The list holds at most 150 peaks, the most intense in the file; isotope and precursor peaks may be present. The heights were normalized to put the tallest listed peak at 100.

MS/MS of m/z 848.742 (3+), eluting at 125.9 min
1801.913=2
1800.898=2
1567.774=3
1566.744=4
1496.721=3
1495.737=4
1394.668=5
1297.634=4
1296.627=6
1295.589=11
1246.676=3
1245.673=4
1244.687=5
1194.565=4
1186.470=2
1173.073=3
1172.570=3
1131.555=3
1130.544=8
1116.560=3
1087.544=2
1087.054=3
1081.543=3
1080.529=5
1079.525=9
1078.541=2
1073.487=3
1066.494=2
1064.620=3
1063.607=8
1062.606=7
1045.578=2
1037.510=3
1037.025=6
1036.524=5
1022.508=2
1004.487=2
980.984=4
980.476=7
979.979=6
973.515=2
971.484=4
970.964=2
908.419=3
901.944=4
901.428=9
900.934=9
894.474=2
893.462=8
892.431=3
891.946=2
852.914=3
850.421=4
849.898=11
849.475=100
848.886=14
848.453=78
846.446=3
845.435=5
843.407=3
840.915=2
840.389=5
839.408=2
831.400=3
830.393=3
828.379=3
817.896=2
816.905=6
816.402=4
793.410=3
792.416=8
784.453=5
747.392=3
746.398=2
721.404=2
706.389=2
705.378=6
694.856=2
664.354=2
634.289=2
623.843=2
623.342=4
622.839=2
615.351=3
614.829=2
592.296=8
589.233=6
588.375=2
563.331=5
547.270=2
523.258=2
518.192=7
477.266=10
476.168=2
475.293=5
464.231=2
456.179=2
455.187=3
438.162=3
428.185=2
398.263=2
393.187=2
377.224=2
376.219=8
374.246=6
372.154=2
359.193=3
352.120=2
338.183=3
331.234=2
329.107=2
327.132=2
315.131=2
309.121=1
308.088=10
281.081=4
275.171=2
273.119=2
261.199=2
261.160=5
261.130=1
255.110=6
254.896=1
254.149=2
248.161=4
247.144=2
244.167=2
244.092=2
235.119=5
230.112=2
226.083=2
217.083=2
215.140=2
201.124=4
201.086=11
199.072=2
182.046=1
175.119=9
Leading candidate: AENGTISAPHATVTDGETSLDTQTK [almost certain, 99%]
PTMs: none | Monoisotopic mass: 2543.1987 Da | Share of listed intensity explained: 29% | Backbone bonds with an ion: 20 of 24 | Precursor neutral mass: 2543.204 Da | Order not shown by the fragments: A1-E2, S7-A8, P9-H10, T24-K25
Explained peaks: 201.09 (b2) | 1295.59 (y12) | 477.27 (y4) | 901.43 (y17 2+ iso1) | 1079.53 (y10) | 900.93 (y17 2+) | 376.22 (y3) | 893.46 (y8) | 792.42 (y7) | 592.30 (y5) | 980.48 (y19 2+ iso1) | 705.38 (y6) | 255.11 (internal NGT-H2O) | 1037.03 (y20 2+ iso1) | 979.98 (y19 2+) | 1036.52 (y20 2+) | 1394.67 (y13) | 1080.53 (y10 iso1) | 1194.57 (y11) | 248.16 (y2) | 1566.74 (y15) | 1495.74 (y14) | 980.98 (y19 2+ iso2) | 455.19 (b5-H2O) | 892.43 (y17-NH3 2+) | 843.41 (y16-H2O 2+) | 359.19 (y3-NH3) | 1173.07 (y23 2+ iso1) | 1172.57 (y23 2+) | 1087.05 (y21 2+) | 970.96 (y19-H2O 2+) | 1078.54 (y21-NH3 2+) | 1800.90 (y17) | 891.95 (y17-H2O 2+) | 1022.51 (y9) | 273.12 (internal NGT) | 377.22 (y3 iso1) | 1801.91 (y17 iso1) | 1004.49 (y9-H2O) | 372.15 (b4) | 315.13 (b3) | 456.18 (b5-NH3) | 393.19 (internal SAPH)

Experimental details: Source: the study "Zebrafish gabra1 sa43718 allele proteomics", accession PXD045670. Derived from Danio rerio. Sample details: material: whole brain homogenate. Digestion of the proteins employed trypsin. What were the spectra measured on? Q Exactive.